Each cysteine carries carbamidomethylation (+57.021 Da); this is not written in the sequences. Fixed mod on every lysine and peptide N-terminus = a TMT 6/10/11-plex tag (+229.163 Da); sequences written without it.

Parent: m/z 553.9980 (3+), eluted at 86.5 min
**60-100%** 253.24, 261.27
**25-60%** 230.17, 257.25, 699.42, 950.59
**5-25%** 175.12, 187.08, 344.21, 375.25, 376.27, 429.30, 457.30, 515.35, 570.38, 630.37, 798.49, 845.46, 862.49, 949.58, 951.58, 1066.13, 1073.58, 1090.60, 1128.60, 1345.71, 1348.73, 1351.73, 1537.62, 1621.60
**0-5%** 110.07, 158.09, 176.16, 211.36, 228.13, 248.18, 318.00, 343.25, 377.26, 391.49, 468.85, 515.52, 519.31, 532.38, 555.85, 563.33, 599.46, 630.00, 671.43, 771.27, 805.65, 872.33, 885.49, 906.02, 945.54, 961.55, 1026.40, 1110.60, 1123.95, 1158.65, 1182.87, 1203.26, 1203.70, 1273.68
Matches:
1. NLIEVNTDKR (99%)
Modifications: only the fixed ones | Chemical formula: C66[13C]8H128N18[15N]2O22 | Monoisotopic mass: 1658.9721 Da | Mass error: +0.0 ppm | Share of listed intensity explained: 35% | Backbone bonds with an ion: 7 of 9 | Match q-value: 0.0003 | Organism: Mytilus galloprovincialis
Interpreted peaks:
* 158.09 = y1-NH3
* 175.12 = y1
* 230.17 = whole tag
* 344.21 = b1
* 429.30 = a2
* 457.30 = b2
* 515.35 = y2-NH3
* 532.38 = y2
* 570.38 = b3
* 630.37 = y3-NH3
* 671.43 = a4
* 699.42 = b4
* 798.49 = b5
* 845.46 = y5-NH3
* 862.49 = y5
* 961.55 = y6
* 1073.58 = y7-NH3
* 1090.60 = y7
* 1110.60 = b8-H2O
* 1128.60 = b8
* 1203.70 = y8

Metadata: The sample analysed here came from Mytilus galloprovincialis. Sample details: run type: fraction series; material: gills; mixed conditions: control, solvent control (acetone) and TDCPP 10 µg/L at 7 and 28 days; extract: high pH reversed-phase peptide fraction; fraction: fraction 5. The protease here was trypsin. The mass spectrometer used for acquisition was LTQ Orbitrap Elite.